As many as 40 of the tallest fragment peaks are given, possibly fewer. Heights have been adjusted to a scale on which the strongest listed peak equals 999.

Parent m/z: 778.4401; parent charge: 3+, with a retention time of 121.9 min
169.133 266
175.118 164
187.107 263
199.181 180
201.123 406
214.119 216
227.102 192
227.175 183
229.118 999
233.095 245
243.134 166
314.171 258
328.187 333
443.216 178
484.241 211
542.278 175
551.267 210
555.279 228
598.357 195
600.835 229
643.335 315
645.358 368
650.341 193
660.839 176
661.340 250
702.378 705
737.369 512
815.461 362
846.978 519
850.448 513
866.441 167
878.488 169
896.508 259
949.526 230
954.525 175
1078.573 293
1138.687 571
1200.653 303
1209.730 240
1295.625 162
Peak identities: y7 at 645.36; y8 +G at 702.38; y9 +I at 815.46; y12 +PLI at 1138.69; y13 +A at 1209.73; y17^2 at 846.98; y18^2 +V at 896.51; b2 +VE at 229.12; b3 +V at 328.19; b5 +VD at 542.28; y7-H2O^2 at 314.17; a2 at 201.12; int. LI-CO at 199.18; int. PE at 227.10; int. LI at 227.18; int. EVVD at 443.22; int. PEEK at 484.24; int. PEEKA at 555.28
Likeliest peptide: VEVVDVPEEKAPLIIGPGGSTVK
Conf.: 90%
Precursor mass error: +4.1 ppm
Intensity explained: 54%
Protein: Polyribonucleotide nucleotidyltransferase (pnp, O66593)
Location: 556-578
Order not shown by the fragments: V1-E2, V4-D5, P7-K10, P12-I14, P17-K23

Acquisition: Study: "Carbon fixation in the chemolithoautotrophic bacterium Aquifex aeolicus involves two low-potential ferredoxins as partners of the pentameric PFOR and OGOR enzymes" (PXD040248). Organism(s): Aquifex aeolicus. Digestion was done with trypsin. Instrument = Q Exactive; fragmentation = HCD.